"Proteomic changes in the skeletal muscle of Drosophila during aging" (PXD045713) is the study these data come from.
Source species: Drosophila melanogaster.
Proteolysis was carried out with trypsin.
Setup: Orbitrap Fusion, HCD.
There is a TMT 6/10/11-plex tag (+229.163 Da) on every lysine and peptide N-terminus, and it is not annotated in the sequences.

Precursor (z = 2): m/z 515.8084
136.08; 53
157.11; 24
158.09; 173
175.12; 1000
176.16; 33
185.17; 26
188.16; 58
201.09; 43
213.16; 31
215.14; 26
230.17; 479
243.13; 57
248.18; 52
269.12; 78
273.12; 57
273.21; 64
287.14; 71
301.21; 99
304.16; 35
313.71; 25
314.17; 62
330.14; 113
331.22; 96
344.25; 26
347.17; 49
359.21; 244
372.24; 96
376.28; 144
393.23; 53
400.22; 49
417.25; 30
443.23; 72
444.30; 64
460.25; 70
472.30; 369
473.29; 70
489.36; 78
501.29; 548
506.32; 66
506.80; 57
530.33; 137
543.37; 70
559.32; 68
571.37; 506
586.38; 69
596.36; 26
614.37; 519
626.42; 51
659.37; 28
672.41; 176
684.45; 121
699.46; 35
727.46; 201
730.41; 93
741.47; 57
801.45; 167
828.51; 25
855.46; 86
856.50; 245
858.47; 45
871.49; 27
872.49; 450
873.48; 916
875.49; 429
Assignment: AAELLER
Posterior probability: 70%
Other contenders: AAEILER 30%
The I/L forms fit the peaks equally well.
Measured neutral mass: 1029.602 Da
Annotation (first sequence): 157.11 y1-18 | 158.09 y1-17 | 175.12 y1 | 230.17 whole tag | 273.21 a1 | 287.14 y2-17 | 301.21 b1 | 304.16 y2 | 314.17 internal AEL | 344.25 a2 | 372.24 b2 | 400.22 y3-17 | 417.25 y3 | 473.29 a3 | 501.29 b3 | 506.80 precursor-18(2+) | 530.33 y4 | 586.38 a4 | 596.36 b4-18 | 614.37 b4 | 659.37 y5 | 699.46 a5 | 727.46 b5 | 730.41 y6 | 828.51 a6 | 856.50 b6